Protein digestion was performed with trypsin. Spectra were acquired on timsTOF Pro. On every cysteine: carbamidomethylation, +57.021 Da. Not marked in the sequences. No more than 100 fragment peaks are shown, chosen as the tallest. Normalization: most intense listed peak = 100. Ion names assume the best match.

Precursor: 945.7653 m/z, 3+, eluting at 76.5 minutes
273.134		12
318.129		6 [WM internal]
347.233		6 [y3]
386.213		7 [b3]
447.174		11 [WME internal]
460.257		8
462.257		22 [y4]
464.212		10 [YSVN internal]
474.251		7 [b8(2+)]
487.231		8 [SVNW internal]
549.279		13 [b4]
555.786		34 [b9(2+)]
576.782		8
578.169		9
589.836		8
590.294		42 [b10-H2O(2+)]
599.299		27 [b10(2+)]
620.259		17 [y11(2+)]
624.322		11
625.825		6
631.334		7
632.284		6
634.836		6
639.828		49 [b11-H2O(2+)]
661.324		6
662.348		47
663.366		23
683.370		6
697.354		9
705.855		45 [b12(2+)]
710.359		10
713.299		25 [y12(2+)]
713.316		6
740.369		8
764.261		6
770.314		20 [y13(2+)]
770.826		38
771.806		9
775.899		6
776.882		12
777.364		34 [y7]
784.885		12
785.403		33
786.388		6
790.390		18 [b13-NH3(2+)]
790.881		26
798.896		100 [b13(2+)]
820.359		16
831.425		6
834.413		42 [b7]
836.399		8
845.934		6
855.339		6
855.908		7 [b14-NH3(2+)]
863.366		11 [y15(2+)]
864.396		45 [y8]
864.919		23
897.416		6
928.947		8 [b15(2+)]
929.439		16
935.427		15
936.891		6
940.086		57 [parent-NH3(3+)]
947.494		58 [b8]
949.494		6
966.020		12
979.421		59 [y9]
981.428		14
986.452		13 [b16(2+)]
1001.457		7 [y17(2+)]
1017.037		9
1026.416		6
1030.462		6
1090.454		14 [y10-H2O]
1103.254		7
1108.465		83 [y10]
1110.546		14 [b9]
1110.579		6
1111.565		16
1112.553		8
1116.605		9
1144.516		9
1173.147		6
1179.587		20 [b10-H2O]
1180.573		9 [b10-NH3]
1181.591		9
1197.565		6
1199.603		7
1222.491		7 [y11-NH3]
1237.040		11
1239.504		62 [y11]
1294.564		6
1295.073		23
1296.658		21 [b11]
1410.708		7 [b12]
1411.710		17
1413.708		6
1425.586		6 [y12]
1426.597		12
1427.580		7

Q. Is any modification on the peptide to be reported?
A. Modifications to report: none.

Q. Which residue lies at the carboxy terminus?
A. K, lysine.

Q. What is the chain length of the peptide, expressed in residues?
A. The peptide has 24 residues.

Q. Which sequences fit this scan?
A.
* RQTYLGDLYSVNWMEDSDAEDISK [secure, 99%]

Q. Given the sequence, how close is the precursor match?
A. theoretical_mz=945.7641; error=+1.3 ppm.